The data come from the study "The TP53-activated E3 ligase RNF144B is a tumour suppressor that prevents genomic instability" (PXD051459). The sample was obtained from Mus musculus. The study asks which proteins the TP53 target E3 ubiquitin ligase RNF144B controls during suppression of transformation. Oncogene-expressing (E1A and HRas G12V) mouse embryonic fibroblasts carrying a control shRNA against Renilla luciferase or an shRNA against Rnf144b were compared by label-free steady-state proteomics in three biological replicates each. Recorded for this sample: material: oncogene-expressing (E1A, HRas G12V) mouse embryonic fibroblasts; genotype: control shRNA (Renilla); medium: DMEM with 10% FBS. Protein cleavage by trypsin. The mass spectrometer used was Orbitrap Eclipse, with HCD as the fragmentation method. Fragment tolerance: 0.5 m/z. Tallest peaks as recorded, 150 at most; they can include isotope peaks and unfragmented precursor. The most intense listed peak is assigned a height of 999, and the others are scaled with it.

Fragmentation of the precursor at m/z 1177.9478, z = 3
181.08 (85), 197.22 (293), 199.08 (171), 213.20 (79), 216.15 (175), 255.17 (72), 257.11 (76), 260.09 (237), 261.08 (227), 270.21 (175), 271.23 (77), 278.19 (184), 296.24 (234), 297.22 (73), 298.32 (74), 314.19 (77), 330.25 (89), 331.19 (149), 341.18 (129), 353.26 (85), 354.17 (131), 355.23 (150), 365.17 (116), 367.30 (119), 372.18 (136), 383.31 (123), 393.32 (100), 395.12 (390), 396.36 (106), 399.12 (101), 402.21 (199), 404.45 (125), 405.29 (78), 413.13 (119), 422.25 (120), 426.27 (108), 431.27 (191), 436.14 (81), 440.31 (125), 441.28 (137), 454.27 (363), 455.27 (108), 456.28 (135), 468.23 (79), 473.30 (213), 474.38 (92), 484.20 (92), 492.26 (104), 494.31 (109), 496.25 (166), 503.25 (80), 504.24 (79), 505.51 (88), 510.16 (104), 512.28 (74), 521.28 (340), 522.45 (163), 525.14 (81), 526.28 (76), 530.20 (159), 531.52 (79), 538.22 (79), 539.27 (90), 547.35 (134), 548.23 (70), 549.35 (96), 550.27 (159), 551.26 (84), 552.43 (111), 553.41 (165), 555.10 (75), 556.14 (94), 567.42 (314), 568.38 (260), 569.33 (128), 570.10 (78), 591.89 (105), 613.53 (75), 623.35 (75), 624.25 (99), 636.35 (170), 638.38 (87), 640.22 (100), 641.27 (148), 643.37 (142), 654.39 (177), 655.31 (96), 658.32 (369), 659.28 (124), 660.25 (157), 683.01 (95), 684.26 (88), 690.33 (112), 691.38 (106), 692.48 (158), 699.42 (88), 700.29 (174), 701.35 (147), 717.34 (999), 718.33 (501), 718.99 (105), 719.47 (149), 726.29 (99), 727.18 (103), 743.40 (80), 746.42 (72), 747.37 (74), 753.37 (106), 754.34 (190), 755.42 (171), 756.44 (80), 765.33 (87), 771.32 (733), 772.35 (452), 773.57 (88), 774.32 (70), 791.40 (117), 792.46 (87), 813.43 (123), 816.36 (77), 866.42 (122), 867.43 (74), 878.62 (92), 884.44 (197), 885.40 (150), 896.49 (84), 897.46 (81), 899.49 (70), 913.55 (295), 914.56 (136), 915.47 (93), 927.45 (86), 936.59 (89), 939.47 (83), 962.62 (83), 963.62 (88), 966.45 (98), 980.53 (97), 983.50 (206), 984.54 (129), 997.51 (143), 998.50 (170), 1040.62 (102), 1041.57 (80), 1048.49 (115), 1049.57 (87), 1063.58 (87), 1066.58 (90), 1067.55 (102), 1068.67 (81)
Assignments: 278.19 y2, 365.17 y3, 422.25 y4, 521.28 y5, 717.34 y7, 816.36 y8, 913.55 y9, 331.19 b3, 402.21 b4, 473.30 b5, 530.20 b6, 658.32 b7, 771.32 b8, 939.47 b10, 1040.62 b11, 260.09 y2-H2O, 503.25 y5-H2O, 699.42 y7-H2O, 896.49 y9-NH3, 314.19 b3-NH3, 512.28 b6-H2O, 641.27 b7-NH3, 753.37 b8-H2O, 474.38 b5 iso1, 659.28 b7 iso1, 718.33 y7 iso1, 772.35 b8 iso1, 914.56 y9 iso1, 1041.57 b11 iso1
Peptide call: AMQAAGQIPATALLPTMTPDGLAVTPTPVPVVGSQM
Match confidence: fairly high
Other candidates: none in contention
Precursor mass error: +0.8 ppm | Explained intensity: 30% | Bonds covered: 15 of 35 | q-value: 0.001 | From protein: Splicing factor U2AF 65 kDa subunit (U2af2, P26369) | Location: 109-144 | Taxon: Mus musculus | Peptide ends: one end was not made by the enzyme | Order taken from the database: A1-Q3, P9-A10, A12-T27, P30-V31, Q35-M36